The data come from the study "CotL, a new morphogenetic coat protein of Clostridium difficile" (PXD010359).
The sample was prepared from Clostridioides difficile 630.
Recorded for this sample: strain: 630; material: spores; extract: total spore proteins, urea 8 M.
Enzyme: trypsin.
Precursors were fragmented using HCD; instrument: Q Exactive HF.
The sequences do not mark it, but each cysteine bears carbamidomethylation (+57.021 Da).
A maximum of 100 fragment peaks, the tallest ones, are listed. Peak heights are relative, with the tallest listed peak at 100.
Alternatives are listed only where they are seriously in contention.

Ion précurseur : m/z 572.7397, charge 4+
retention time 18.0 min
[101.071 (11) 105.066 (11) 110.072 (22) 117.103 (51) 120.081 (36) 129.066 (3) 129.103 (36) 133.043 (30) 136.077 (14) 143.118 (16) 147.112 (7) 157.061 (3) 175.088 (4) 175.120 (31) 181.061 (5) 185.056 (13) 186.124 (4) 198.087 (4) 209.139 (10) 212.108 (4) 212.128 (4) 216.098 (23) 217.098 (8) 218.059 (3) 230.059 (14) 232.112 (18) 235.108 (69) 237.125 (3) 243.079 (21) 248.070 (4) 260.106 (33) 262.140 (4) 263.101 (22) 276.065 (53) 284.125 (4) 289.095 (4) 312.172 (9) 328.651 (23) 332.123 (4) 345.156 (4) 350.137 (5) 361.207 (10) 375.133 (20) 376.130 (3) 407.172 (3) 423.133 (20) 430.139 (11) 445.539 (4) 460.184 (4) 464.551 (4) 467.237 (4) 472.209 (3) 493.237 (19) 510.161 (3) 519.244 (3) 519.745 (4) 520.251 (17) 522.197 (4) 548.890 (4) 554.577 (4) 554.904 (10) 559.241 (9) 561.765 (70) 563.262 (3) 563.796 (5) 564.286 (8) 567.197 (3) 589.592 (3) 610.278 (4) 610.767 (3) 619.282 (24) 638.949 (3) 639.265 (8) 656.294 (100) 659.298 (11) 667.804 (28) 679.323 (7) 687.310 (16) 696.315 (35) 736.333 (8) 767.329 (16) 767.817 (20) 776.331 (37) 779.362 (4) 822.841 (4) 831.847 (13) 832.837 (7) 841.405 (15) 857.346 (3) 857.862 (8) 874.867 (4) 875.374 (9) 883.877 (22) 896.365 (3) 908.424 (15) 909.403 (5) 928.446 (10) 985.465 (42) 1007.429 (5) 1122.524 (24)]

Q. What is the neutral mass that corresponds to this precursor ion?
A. In daltons, 2286.930, from (m/z − 1.00728) × 4.

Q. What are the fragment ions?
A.
175.120 y1
472.209 y3
559.241 y4
656.294 y5
328.651 y5^2+
841.405 y7
928.446 y8
985.465 y9
493.237 y9^2+
1122.524 y10
561.765 y10^2+
619.282 y11^2+
667.804 y12^2+
445.539 y12^3+
696.315 y13^2+
464.551 y13^3+
776.331 y14^2+
883.877 y16^2+
589.592 y16^3+
260.106 b2
375.133 b3
522.197 b4
639.265 y5-17
610.278 y11-18^2+
610.767 y11-17^2+
659.298 y12-17^2+
687.310 y13-18^2+
767.329 y14-18^2+
767.817 y14-17^2+
831.847 y15-17^2+
874.867 y16-18^2+
232.112 a2
186.124 GK internal
198.087 SQ-18 internal
216.098 SQ internal
217.098 FS-18 internal
218.059 CG internal
230.059 SC-18 internal
235.108 FS internal
248.070 SC internal
263.101 DF internal
276.065 CD internal
289.095 QC internal
332.123 DFS-18 internal
350.137 DFS internal
376.130 SQC internal
423.133 CDF internal
430.139 CGPN(deam) internal
101.071 immonium Q
110.072 immonium H
120.081 immonium F
133.043 immonium C(cam)

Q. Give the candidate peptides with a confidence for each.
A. VCDFSQCGPN(deam)HGSGKPSCHR (confident, 99%)

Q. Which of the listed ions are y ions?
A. y1, y3, y4, y5, y7, y8, y9, y10, y11, y12, y13, y14 and y16.

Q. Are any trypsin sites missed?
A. It has none.

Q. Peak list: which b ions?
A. b2, b3 and b4.

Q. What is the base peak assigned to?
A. The ion observed at m/z 656.294 is y5. It represents the last 5 residues (PSCHR), charge 1+.